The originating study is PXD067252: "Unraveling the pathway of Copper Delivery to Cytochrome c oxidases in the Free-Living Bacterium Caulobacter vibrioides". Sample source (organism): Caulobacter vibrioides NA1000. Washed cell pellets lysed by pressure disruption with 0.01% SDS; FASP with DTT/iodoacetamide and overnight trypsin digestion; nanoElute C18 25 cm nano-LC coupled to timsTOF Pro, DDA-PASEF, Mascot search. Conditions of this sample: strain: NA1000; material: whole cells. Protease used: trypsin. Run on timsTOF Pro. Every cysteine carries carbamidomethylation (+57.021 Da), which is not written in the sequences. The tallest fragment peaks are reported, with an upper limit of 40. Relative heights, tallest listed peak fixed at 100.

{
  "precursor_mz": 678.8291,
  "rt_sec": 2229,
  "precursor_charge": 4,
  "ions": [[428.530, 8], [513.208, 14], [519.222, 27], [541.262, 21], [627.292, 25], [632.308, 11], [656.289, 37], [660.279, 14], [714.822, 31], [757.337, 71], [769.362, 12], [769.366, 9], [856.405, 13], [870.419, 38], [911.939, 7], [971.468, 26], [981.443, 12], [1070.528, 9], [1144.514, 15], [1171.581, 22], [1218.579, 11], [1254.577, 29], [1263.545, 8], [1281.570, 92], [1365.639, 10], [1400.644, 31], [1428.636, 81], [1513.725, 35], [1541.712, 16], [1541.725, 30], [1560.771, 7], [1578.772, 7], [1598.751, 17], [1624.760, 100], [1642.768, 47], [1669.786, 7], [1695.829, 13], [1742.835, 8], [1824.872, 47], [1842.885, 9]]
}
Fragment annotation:
513.208: int HPDY
519.222: b4
541.262: y5
632.308: b5
656.289: y6
660.279: int PDYHF
714.822: b11++
757.337: y7
769.366: b6
870.419: y8
971.468: y9
981.443: b8
1070.528: y10
1144.514: b9
1171.581: y11
1281.570: b10
1400.644: a11
1428.636: b11
1513.725: a12
1541.725: b12
1578.772: b13-CH4SO
1624.760: b13-H2O
1642.768: b13
1824.872: b15-H2O
1842.885: b15
Candidate: M(ox)KQDIHPDYHFITVTLTDGSSYK
Confidence in the match: 99%
Could also be: n/a
Elemental formula: C121H182N30O39S
Calculated monoisotopic mass: 2711.2901 Da
Mass error: -1.0 ppm
Explained intensity: 81%
Bonds covered: 14 of 22
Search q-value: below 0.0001
Neutral mass: 2711.287 Da
Stretches of unproven order: M1-D4, P7-D8, G19-K23